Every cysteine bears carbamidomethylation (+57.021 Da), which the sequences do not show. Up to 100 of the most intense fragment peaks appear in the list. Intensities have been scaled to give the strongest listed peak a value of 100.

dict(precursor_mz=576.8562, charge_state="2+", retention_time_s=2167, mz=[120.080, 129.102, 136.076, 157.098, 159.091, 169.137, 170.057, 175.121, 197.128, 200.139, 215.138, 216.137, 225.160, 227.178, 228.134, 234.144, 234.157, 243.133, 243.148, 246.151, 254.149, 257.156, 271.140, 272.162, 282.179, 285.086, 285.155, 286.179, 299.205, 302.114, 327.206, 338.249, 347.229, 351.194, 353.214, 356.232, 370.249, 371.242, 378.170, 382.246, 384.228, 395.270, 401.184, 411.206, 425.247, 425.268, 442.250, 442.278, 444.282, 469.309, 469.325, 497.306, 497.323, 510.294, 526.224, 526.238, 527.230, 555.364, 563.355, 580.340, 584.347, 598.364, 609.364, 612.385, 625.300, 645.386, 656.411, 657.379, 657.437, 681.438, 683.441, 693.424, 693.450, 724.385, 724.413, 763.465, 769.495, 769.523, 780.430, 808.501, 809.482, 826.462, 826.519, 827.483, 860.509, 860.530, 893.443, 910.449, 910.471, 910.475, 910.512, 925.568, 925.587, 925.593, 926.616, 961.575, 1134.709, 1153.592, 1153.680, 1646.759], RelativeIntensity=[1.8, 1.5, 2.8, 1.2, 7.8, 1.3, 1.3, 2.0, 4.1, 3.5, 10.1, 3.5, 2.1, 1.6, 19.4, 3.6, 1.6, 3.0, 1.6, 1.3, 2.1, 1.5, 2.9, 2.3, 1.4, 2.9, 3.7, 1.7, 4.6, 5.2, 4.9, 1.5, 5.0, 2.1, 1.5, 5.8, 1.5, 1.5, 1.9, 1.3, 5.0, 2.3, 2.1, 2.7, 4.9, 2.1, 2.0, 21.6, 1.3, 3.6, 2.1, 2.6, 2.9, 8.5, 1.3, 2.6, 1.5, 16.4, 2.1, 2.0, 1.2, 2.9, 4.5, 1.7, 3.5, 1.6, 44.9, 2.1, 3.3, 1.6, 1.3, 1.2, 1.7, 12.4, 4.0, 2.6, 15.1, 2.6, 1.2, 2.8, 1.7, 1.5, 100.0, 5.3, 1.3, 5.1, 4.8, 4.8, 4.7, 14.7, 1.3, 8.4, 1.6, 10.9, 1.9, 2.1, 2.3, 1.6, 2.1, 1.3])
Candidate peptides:
  GGIVGLTLPVAR (0.99)
Modified residues: none
Molecular formula: C52H93N15O14
Theoretical neutral mass: 1151.7026 Da
Precursor mass error: -4.2 ppm
Share of listed intensity explained: 55%
Bonds covered: 8 of 11
Neutral mass: 1151.698 Da
Residues whose order the peaks leave open: G1-I3, V10-A11
Explained peaks:
m/z 175.121: y1+
m/z 442.278: y4+
m/z 555.364: y5+
m/z 656.411: y6+
m/z 769.495: y7+
m/z 826.519: y8+
m/z 925.587: y9+
m/z 228.134: b3+
m/z 327.206: b4+
m/z 384.228: b5+
m/z 497.306: b6+
m/z 598.364: b7+
m/z 808.501: b9+
m/z 425.247: y4-NH3+
m/z 809.482: y8-NH3+
m/z 580.340: b7-H2O+
m/z 693.424: b8-H2O+
m/z 200.139: a3+
m/z 356.232: a5+
m/z 129.102: internal VG-CO
m/z 157.098: internal VG
m/z 197.128: internal PV
m/z 215.138: internal LT
m/z 254.149: internal GLT-H2O
m/z 272.162: internal GLT

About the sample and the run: Sample organism: Schistosoma haematobium. Conditions of this sample: strain: Egyptian strain. The proteins underwent trypsin digestion. Which instrument? TripleTOF 5600.